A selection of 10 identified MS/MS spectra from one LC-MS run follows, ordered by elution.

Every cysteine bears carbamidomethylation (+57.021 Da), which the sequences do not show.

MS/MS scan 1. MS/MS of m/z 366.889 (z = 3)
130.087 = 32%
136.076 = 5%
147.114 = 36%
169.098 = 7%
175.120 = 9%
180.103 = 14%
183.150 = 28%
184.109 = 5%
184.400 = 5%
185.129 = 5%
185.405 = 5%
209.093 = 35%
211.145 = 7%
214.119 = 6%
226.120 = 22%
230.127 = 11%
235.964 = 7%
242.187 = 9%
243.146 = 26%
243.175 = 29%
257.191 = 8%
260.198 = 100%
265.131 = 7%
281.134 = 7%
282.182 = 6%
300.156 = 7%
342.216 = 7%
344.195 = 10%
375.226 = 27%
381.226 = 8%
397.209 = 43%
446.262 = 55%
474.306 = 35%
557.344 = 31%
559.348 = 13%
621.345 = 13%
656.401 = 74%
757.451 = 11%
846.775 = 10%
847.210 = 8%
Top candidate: VNKTPIADLK
Probability: 99%
Matched intensity: 64%
Stretches of unproven order: V1-N2
Identified fragments:
130.087 → y1-NH3
147.114 → y1
183.150 → internal-PI-CO
185.129 → internal-IA
211.145 → internal-PI
214.119 → b2
242.187 → y2-H2O
243.146 → internal-NK
260.198 → y2
282.182 → internal-PIA
300.156 → internal-IAD
342.216 → b3
344.195 → internal-NKT
375.226 → y3
397.209 → internal-PIAD
446.262 → y4
559.348 → y5
656.401 → y6
757.451 → y7

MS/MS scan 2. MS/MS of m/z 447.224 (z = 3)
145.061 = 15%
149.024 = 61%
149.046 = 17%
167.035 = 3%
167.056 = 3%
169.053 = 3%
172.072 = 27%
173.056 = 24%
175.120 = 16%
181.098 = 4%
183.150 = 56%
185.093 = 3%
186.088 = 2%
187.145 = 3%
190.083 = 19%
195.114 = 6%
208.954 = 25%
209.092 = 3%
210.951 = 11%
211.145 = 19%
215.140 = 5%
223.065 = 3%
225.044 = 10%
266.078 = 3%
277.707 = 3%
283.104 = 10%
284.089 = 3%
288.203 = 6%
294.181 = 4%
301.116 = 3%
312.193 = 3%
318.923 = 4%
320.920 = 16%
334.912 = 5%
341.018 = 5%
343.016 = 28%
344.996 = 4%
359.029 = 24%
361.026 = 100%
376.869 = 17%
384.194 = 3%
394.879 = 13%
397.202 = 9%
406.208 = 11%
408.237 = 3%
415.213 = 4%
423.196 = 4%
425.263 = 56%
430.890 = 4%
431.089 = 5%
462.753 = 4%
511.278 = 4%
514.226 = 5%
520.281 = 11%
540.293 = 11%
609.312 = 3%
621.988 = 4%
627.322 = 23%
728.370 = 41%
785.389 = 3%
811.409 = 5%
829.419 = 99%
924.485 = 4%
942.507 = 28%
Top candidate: DGQPLTTSDHIR
Probability: 99%
Matched intensity: 51%
Stretches of unproven order: D1-G2
Identified fragments:
145.061 → a2
173.056 → b2
175.120 → y1
183.150 → internal-PL-CO
186.088 → internal-GQ
187.145 → internal-LT-CO
211.145 → internal-PL
215.140 → internal-LT
283.104 → b3-H2O
284.089 → b3-NH3
288.203 → y2
294.181 → internal-PLT-H2O
301.116 → b3
312.193 → internal-PLT
406.208 → y7-H2O++
408.237 → y3-NH3
415.213 → y7++
425.263 → y3
462.753 → y8-H2O++
511.278 → y9-H2O++
520.281 → y9++
540.293 → y4
609.312 → y5-H2O
627.322 → y5
728.370 → y6
811.409 → y7-H2O
829.419 → y7
924.485 → y8-H2O
942.507 → y8

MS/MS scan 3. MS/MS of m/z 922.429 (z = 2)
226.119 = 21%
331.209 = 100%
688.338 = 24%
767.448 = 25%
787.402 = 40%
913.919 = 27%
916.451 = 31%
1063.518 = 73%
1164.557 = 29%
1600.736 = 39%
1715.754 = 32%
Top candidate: KDSGEYTFEVQNDVGR
Probability: 99%
Matched intensity: 94%
Stretches of unproven order: S3-Y6, Q11-D13, V14-R16
Identified fragments:
226.119 → b2-H2O
331.209 → y3
688.338 → y6
787.402 → y7
913.919 → precursor-NH3++
916.451 → y8
1063.518 → y9
1164.557 → y10
1600.736 → y14
1715.754 → y15

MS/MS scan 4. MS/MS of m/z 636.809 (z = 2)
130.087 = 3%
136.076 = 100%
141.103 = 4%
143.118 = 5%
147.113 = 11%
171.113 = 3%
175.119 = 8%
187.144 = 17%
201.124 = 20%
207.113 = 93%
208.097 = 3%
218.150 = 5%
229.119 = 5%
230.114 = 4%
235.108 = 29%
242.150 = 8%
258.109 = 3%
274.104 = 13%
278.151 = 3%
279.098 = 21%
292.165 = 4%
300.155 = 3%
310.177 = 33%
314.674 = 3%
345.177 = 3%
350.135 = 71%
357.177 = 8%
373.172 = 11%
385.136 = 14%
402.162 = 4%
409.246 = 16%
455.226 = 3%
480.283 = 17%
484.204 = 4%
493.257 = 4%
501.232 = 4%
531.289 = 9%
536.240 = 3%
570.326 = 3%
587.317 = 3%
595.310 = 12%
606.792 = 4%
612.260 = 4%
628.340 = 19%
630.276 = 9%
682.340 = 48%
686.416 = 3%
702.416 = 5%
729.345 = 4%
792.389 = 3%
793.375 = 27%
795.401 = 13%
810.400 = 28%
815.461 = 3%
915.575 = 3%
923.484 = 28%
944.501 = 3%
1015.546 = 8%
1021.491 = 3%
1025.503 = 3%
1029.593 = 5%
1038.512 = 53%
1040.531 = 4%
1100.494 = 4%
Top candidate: AYDLQSDAVYK
Probability: 99%
Matched intensity: 78%
Stretches of unproven order: A1-Y2
Identified fragments:
130.087 → y1-NH3
136.076 → immonium Y
143.118 → internal-AV-CO
147.113 → y1
171.113 → internal-AV
201.124 → internal-DL-CO
207.113 → a2
229.119 → internal-DL
235.108 → b2
242.150 → internal-LQ
274.104 → internal-SDA
279.098 → internal-YD
292.165 → y2-H2O
310.177 → y2
350.135 → b3
357.177 → internal-DLQ
373.172 → internal-SDAV
402.162 → internal-QSDA
409.246 → y3
480.283 → y4
595.310 → y5
682.340 → y6
792.389 → y7-H2O
793.375 → y7-NH3
810.400 → y7
923.484 → y8
1021.491 → y9-NH3
1038.512 → y9

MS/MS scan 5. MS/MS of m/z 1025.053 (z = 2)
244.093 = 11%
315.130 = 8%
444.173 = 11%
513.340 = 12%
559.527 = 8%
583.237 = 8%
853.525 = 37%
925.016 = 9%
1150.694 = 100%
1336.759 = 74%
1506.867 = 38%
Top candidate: AENEVGIGEPSLPSRPVVAK
Probability: 90%
Matched intensity: 98%
Stretches of unproven order: A1-E2, G6-I7, G8-E9, P10-L12, P13-R15, P16-K20
Identified fragments:
244.093 → internal-EN
315.130 → b3
444.173 → b4
513.340 → y5
583.237 → b6-NH3
853.525 → y8
925.016 → y18++
1150.694 → y11
1336.759 → y13
1506.867 → y15

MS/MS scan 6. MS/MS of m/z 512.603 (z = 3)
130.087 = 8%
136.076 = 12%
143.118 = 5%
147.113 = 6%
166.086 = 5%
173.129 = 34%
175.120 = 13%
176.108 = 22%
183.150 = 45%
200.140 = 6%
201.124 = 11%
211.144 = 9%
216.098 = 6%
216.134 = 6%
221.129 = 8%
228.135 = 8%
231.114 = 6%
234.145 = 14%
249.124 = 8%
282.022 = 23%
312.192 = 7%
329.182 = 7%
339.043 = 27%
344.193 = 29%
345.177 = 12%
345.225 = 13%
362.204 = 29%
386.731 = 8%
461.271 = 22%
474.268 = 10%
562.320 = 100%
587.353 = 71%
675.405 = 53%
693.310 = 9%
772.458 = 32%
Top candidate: FTSIEDAPITVQSK
Probability: 99%
Matched intensity: 71%
Stretches of unproven order: F1-T2, S3-D6
Identified fragments:
130.087 → y1-NH3
147.113 → y1
173.129 → internal-SI-CO
183.150 → internal-PI-CO
200.140 → internal-VQ-CO
201.124 → internal-SI
211.144 → internal-PI
216.098 → internal-QS
216.134 → y2-H2O
221.129 → a2
228.135 → internal-VQ
231.114 → b2-H2O
234.145 → y2
249.124 → b2
312.192 → internal-PIT
329.182 → internal-TVQ
344.193 → y3-H2O
345.177 → y3-NH3
362.204 → y3
386.731 → y7++
461.271 → y4
562.320 → y5
675.405 → y6
693.310 → b6
772.458 → y7

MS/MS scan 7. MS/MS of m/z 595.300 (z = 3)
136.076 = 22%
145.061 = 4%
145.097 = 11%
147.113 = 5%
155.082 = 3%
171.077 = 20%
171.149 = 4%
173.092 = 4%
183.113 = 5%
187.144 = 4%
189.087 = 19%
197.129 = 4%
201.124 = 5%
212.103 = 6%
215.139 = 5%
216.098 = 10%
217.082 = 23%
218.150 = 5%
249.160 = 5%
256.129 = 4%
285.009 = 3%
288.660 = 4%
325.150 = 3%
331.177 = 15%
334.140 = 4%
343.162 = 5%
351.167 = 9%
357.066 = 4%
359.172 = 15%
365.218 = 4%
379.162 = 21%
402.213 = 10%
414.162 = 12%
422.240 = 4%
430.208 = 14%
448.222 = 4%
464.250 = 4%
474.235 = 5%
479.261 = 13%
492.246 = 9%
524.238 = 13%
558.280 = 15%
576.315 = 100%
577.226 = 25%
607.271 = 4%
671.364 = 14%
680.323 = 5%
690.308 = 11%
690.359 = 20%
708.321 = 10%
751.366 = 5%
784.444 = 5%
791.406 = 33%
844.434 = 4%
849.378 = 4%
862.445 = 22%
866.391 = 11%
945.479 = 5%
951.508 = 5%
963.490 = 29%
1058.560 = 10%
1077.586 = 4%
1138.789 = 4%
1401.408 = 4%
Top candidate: TDSGAYILTATNPGGFAK
Probability: 99%
Matched intensity: 72%
Stretches of unproven order: T1-D2, S3-I7
Identified fragments:
136.076 → immonium Y
145.061 → internal-SG
145.097 → internal-TA-CO
147.113 → y1
155.082 → internal-PG
173.092 → internal-TA
183.113 → y3++
187.144 → internal-LT-CO
189.087 → a2
197.129 → internal-LT-H2O
201.124 → y2-NH3
212.103 → internal-NP
215.139 → internal-LT
216.098 → internal-TN
217.082 → b2
218.150 → y2
288.660 → y6++
359.172 → internal-PGGF
365.218 → y3
379.162 → internal-SGAY
414.162 → b5-H2O
422.240 → y4
430.208 → internal-PGGFA
479.261 → y5
576.315 → y6
577.226 → b6-H2O
680.323 → a7
690.308 → b7-H2O
690.359 → y7
708.321 → b7
791.406 → y8
844.434 → y9-H2O
862.445 → y9
945.479 → y10-H2O
963.490 → y10
1058.560 → y11-H2O

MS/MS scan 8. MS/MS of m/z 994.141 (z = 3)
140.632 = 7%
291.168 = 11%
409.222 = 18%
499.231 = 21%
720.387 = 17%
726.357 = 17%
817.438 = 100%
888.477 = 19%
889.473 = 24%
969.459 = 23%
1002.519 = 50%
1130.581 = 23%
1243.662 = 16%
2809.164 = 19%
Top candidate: VDHFVQWGVDNYNYLQNAPPGFFPR
Probability: 90%
Matched intensity: 83%
Stretches of unproven order: V1-F4, V5-Q6, W7-G8, V9-Y14, P20-R25
Identified fragments:
409.222 → y7++
499.231 → b4
720.387 → y6
726.357 → b6
817.438 → y7
888.477 → y8
969.459 → b8
1002.519 → y9
1130.581 → y10
1243.662 → y11

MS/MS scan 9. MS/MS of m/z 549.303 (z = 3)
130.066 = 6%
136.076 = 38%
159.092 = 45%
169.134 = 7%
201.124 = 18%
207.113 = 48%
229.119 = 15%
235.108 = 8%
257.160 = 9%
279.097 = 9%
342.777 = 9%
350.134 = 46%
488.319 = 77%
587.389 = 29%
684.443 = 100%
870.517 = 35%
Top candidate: AYDLVVDWPVTLVR
Probability: 90%
Matched intensity: 96%
Stretches of unproven order: A1-Y2, L4-D7, T11-R14
Identified fragments:
136.076 → immonium Y
159.092 → immonium W
201.124 → internal-VT
207.113 → a2
229.119 → internal-DL
235.108 → b2
257.160 → y2-NH3
279.097 → internal-YD
350.134 → b3
488.319 → y4
587.389 → y5
684.443 → y6
870.517 → y7

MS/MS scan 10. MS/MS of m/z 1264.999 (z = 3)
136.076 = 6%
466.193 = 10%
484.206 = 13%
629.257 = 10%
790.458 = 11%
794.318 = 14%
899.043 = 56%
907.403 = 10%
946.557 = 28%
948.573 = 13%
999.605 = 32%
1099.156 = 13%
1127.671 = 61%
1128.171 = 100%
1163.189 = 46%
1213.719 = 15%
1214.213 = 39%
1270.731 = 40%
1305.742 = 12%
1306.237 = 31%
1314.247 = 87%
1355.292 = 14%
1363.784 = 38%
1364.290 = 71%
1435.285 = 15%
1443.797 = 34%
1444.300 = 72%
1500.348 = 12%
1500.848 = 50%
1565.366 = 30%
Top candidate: EDVGTYELCVSNTAGSITVPITVIVLDRPGPPGPIR
Probability: 90%
Matched intensity: 85%
Stretches of unproven order: E1-E7, S16-T18, P20-D27, P29-R36
Identified fragments:
136.076 → immonium Y
484.206 → b5-H2O
790.458 → y8
794.318 → b7
899.043 → y17++
907.403 → b8
946.557 → y9
948.573 → y18++
1099.156 → y21++
1127.671 → y22++
1128.171 → y22++ 13C
1163.189 → y23++
1213.719 → y24++
1214.213 → y24++ 13C
1270.731 → y25++
1305.742 → y26-NH3++
1306.237 → y26-NH3++ 13C
1314.247 → y26++
1363.784 → y27++
1364.290 → y27++ 13C
1435.285 → y28-NH3++
1443.797 → y28++
1444.300 → y28++ 13C
1500.348 → y29++

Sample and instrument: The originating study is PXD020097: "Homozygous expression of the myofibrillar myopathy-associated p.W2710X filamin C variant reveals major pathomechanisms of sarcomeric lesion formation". Organism(s): Mus musculus. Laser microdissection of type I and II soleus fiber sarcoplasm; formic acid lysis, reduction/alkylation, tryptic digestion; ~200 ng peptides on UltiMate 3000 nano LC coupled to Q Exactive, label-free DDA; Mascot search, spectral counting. Recorded for this sample: material: soleus muscle fiber sarcoplasm, laser-microdissected; extract: tryptic digest. The proteins underwent trypsin digestion. What were the spectra measured on? Q Exactive.